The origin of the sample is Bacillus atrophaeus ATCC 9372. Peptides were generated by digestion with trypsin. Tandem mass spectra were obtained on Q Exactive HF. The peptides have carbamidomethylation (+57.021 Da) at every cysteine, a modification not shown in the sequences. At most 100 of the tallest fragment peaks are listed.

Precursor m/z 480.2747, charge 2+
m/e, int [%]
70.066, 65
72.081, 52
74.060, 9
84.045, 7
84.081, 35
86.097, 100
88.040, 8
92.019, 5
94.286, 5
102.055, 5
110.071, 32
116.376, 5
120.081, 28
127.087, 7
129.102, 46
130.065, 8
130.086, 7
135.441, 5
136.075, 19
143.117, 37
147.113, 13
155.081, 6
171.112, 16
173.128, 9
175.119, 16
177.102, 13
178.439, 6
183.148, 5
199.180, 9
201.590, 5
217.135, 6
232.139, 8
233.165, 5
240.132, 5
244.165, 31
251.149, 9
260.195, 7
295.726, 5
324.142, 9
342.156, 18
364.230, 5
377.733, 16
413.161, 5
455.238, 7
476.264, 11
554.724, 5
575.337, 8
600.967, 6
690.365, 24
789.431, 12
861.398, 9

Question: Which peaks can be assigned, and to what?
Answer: 72.081 V immonium, 74.060 T immonium, 84.081 K-NH3 immonium, 86.097 L/I immonium, 88.040 D immonium, 129.102 y1-H2O, 130.086 y1-NH3, 143.117 a2, 147.113 y1, 171.112 b2, 260.195 y2, 476.264 y4, 575.337 y5, 690.365 y6, 789.431 y7

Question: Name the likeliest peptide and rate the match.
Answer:
* GLVDVDTLK, probability 0.99

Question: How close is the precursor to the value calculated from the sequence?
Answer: The theoretical value, m/z 480.2740, yields a relative error of +1.4 ppm.